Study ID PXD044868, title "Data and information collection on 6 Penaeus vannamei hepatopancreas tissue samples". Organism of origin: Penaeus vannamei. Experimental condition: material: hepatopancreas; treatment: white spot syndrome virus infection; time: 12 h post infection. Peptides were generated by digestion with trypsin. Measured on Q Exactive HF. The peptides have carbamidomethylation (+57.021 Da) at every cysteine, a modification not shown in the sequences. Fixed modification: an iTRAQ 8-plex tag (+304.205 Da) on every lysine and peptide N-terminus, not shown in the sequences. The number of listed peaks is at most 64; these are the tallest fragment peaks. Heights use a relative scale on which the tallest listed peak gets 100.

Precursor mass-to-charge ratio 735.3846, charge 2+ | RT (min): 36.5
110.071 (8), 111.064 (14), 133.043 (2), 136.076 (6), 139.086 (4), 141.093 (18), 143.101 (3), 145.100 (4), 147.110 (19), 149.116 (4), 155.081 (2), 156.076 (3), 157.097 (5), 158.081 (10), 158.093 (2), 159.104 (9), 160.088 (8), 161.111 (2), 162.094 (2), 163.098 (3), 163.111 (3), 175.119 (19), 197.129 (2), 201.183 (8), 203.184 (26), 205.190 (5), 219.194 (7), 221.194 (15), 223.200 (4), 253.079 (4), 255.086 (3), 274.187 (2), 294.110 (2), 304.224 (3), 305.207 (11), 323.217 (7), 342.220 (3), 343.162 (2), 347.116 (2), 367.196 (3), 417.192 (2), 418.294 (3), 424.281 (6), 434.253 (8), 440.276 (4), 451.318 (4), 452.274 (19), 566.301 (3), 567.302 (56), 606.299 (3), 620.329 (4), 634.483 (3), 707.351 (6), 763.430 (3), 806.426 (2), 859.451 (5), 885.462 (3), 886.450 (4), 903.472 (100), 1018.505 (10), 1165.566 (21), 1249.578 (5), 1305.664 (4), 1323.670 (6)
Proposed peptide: FDPVTATCVR
Confidence: 0.99
Not ruled out: none
Elemental formula: C57[13C]7H104N17[15N]O19S; Calculated mass: 1468.7651 Da; Share of listed intensity explained: 44%; Source protein: Peritrophin-44-like protein (C7M84_000706, A0A423TVS6); Location: 263-272; Measured neutral mass: 1468.755 Da; Order not fixed by the main ion series: A6-C8
Marked peaks:
- 133.043: immonium C(cam)
- 158.093: y1-NH3
- 175.119: y1
- 197.129: internal PV
- 274.187: y2
- 417.192: y3-NH3
- 424.281: a1
- 452.274: b1
- 567.302: b2
- 606.299: y5
- 707.351: y6
- 763.430: b4
- 806.426: y7
- 885.462: y8-H2O
- 886.450: y8-NH3
- 903.472: y8
- 1018.505: y9